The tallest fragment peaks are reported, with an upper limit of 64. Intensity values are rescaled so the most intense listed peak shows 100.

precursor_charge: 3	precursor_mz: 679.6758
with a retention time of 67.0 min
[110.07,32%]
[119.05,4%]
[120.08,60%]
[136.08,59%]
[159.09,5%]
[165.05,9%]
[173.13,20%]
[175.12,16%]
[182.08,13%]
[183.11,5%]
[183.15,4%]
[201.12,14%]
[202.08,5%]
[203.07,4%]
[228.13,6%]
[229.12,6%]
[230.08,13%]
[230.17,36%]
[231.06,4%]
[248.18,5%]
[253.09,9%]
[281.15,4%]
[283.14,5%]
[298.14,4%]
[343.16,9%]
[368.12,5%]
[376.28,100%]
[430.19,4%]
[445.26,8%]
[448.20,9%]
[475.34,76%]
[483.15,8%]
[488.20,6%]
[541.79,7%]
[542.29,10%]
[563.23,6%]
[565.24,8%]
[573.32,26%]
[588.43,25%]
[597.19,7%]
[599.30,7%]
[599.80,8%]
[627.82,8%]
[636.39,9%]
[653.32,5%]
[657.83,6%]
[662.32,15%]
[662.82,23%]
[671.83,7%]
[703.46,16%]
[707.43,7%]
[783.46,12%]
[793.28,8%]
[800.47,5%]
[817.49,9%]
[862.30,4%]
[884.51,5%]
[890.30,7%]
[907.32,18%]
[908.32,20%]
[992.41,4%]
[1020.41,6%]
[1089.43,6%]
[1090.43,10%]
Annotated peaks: {"376.28": "y1 +K(+229.16)", "475.34": "y2 +V", "588.43": "y3 +L", "703.46": "y4 +D", "817.49": "y5 +N", "448.20": "b3 +YFH", "563.23": "b4 +D", "793.28": "b6 +DD", "907.32": "b7 +N", "1020.41": "b8 +L", "800.47": "y5-17", "430.19": "b3-18", "890.30": "b7-17", "1089.43": "b9-18", "283.14": "a2", "992.41": "a8", "173.13": "int. LS-28", "183.11": "int. LS-18", "201.12": "int. LS", "202.08": "int. DN-28", "203.07": "int. DD-28", "228.13": "int. NL", "229.12": "int. DL", "230.08": "int. DN", "231.06": "int. DD", "253.09": "int. HD", "343.16": "int. DNL", "368.12": "int. HDD", "483.15": "int. HDDD", "110.07": "imm(H)", "120.08": "imm(F)", "136.08": "imm(Y)", "230.17": "intact tag", "908.32": "b7 iso1"}
Best hit: YFHDDDNLSLNDLVK(+229.16)
P(correct): 0.99
Modifications: a TMT 6/10/11-plex tag on K15; Molecular formula: C88[13C]4H138N21[15N]O30; Monoisotopic mass: 2036.0054 Da; Error: +0.1 ppm; Explained intensity: 70%; From protein: CWF19-like protein 2 (CWF19L2, Q2TBE0); Protein positions: 590-604; Taxon: Homo sapiens; Precursor neutral mass: 2036.006 Da; Residues whose order the peaks leave open: Y1-H3, S9-L10

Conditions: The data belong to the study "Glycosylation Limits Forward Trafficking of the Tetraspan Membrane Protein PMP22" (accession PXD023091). The sample was taken from Homo sapiens. The sample was digested using trypsin. MS/MS fragmentation: HCD.